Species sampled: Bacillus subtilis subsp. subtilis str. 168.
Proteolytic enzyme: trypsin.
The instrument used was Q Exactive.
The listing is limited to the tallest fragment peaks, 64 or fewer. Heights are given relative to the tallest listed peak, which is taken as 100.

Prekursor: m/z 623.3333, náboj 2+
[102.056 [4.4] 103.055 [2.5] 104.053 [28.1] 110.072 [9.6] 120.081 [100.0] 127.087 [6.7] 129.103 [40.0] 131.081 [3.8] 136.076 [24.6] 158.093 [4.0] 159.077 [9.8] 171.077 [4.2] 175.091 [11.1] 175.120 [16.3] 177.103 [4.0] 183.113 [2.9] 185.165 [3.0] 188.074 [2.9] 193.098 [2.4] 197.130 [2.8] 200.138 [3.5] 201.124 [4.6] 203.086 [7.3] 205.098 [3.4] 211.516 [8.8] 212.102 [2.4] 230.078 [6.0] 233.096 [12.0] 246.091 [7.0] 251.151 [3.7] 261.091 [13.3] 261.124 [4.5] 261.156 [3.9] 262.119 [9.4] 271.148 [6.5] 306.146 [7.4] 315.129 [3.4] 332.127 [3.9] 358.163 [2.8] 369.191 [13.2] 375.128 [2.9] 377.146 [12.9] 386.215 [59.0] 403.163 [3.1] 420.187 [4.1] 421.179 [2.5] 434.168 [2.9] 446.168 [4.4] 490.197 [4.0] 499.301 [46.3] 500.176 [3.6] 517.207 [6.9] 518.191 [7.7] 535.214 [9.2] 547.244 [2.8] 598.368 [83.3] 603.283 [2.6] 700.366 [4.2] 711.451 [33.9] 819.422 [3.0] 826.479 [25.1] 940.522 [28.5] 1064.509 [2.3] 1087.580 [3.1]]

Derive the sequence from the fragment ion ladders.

Precursor at m/z 623.3333 and 2+, hence neutral mass 1244.652 Da.

The y-ion series, read from the C-terminus, with a start of 19.018 (water plus a proton):
y1 175.120: +156.102 = R
y3 386.215: +211.095 = a gap (could be N + P, in either order)
y4 499.301: +113.086 = L/I
y5 598.368: +99.067 = V
y6 711.451: +113.083 = L/I
y7 826.479: +115.028 = D
y8 940.522: +114.043 = N
y9 1087.580: +147.058 = F
The whole peptide (MH+) lies 158.08 above the last y ion, matching a gap (could be A + S, or G + T, in either order)

The b series goes from the N-terminus, and its starting value is a proton (1.007):
b2 159.077: +158.070 = a gap (could be A + S, or G + T, in either order)
b3 306.146: +147.069 = F
b4 420.187: +114.041 = N
b5 535.214: +115.027 = D

These singly charged ions give only part of the sequence: [gap 158.070]FNDLVL[gap 211.095]R. Read L as L or I.

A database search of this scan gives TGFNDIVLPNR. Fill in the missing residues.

158.070: TG, 158.069 by calculation
211.095: PN, 211.096 by calculation
Whole peptide: calculated 1244.651 Da, measured 1244.652.

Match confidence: confident
Identified fragments: Imm-F (120.08), a2 (131.08), y1-NH3 (158.09), b2 (159.08), y1 (175.12), int GF-CO (177.10), int GF (205.10), int PN (212.10), int ND (230.08), int FN (262.12), b3 (306.15), y3-NH3 (369.19), int FND (377.15), y3 (386.22), b4-NH3 (403.16), b4 (420.19), int GFND (434.17), y4 (499.30), b5-H2O (517.21), b5-NH3 (518.19), b5 (535.21), y5 (598.37), y6 (711.45), y7 (826.48), y8 (940.52), y9 (1087.58)